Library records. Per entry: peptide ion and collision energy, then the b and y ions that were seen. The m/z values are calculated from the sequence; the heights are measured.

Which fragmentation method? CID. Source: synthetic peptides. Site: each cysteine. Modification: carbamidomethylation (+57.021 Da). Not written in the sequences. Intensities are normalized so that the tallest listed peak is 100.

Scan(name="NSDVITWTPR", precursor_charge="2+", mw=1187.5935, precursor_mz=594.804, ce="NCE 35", mz=[202.082,272.172,317.109,373.219,416.178,494.267,529.262,537.783,559.299,630.309,660.346,773.430,816.389,872.499,917.436,987.526], intensity=[11.58,31.57,20.00,85.25,50.54,2.11,52.64,2.11,36.84,22.11,92.63,100.00,42.11,17.90,29.47,21.06], ann=["b2","y2","b3","y3","b4","y8++","b5","y9++","y4","b6","y5","y6","b7","y7","b8","y8"])

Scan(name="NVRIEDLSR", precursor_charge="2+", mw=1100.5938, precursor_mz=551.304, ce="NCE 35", mz=[175.119,214.119,245.635,262.151,310.156,364.190,370.220,375.235,420.732,444.749,464.248,483.304,490.262,494.283,612.346,619.305,727.373,732.389,840.457,927.489], intensity=[7.00,1.00,3.00,2.00,2.00,1.00,6.00,87.01,1.00,2.00,2.00,2.00,11.00,5.00,10.00,6.00,100.00,12.00,7.00,10.00], ann=["y1","b2","y4++","y2","y5++","b6++","b3","y3","b7++","y7++","b8++","b4","y4","y8++","b5","y5","b6","y6","b7","b8"])

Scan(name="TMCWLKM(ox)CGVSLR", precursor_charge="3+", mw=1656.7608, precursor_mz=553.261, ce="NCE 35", mz=[233.095,288.203,375.235,393.126,419.699,474.303,483.747,484.214,531.325,540.289,579.205,592.740,633.328,642.274,685.790,691.356,692.289,713.344,742.332,778.864,820.384,838.391], intensity=[5.00,1.00,9.00,6.00,3.00,5.00,8.00,8.00,11.00,15.00,1.00,3.00,29.00,7.00,2.00,4.00,6.00,100.00,1.00,2.00,2.00,1.00], ann=["b2","y2","y3","b3","y7++","y4","y8++","b7++","y5","y9++","b4","b9++","y10++","b10++","b11++","y6","b5","y11++","b12++","y12++","b6","y7"])

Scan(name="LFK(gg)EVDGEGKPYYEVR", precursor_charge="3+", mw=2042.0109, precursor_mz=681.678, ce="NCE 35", mz=[261.160,274.187,403.230,413.708,423.721,477.756,503.298,506.267,545.264,566.293,570.788,599.299,609.312,632.340,656.812,657.838,706.346,729.357,731.409,739.370,770.868,820.901,826.409,846.436,885.423,891.936,903.457,934.957,965.471,1011.526,1032.500,1089.521,1197.590,1217.616], intensity=[8.14,19.78,2.33,23.25,1.16,17.45,39.55,20.94,1.16,8.14,2.33,61.61,17.45,10.47,16.28,11.63,29.07,4.65,12.79,2.33,51.16,1.16,100.00,17.45,17.45,75.58,2.33,3.49,17.45,3.49,12.79,6.98,2.33,4.65], ann=["b2","y2","y3","y6++","b6++","y7++","b3","y8++","b9++","y4","y9++","y10++","b10++","b4","y11++","b11++","y12++","y5","b5","b12++","y13++","b13++","y6","b6","b14++","y14++","b7","b15++","y15++","y8","b8","b9","y10","b10"])

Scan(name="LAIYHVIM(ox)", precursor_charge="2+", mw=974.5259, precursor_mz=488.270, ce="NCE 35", mz=[166.053,185.128,279.137,298.213,299.671,349.205,378.206,396.210,405.747,431.728,461.276,515.265,598.335,678.328,697.403,791.412,810.487,862.449], intensity=[46.00,37.01,18.99,11.00,2.00,3.00,6.00,47.00,18.01,8.00,4.00,14.00,7.00,46.00,17.00,100.00,81.01,14.00], ann=["y1","b2","y2","b3","b5++","b6++","y3","y6++","b7++","y7++","b4","y4","b5","y5","b6","y6","b7","y7"])

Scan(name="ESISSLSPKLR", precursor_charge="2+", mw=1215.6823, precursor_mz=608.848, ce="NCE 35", mz=[217.082,288.203,330.166,357.237,416.298,417.198,444.269,500.811,504.230,513.351,544.327,600.383,617.314,713.467,800.499,801.399,887.531,1000.615,1042.578], intensity=[1.00,3.00,2.00,1.00,2.00,3.00,18.99,20.00,2.00,28.00,18.99,100.00,1.00,18.01,17.00,8.00,28.00,1.00,3.00], ann=["b2","y2","b3","y6++","y3","b4","y8++","y9++","b5","y4","y10++","y5","b6","y6","y7","b8","y8","y9","b10"])

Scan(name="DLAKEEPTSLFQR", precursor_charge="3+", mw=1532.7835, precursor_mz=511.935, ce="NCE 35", mz=[175.119,225.627,229.118,282.169,300.155,303.178,325.685,343.671,392.198,424.735,428.250,442.722,450.246,486.238,489.256,542.780,553.777,557.293,563.330,616.314,617.825,650.362,653.344,680.343,686.336,709.886,751.410,884.436,971.468], intensity=[12.90,6.45,35.47,6.45,6.45,12.90,16.13,3.23,6.45,16.13,12.90,22.58,100.00,25.81,16.13,41.94,12.90,9.68,35.47,22.58,9.68,29.03,93.55,12.90,19.36,6.45,3.23,9.68,6.45], ann=["y1","y3++","b2","y4++","b3","y2","y5++","b6++","b7++","y7++","b4","b8++","y3","b9++","y8++","b10++","y9++","b5","y4","b11++","y10++","y5","y11++","b12++","b6","y12++","y6","b8","b9"])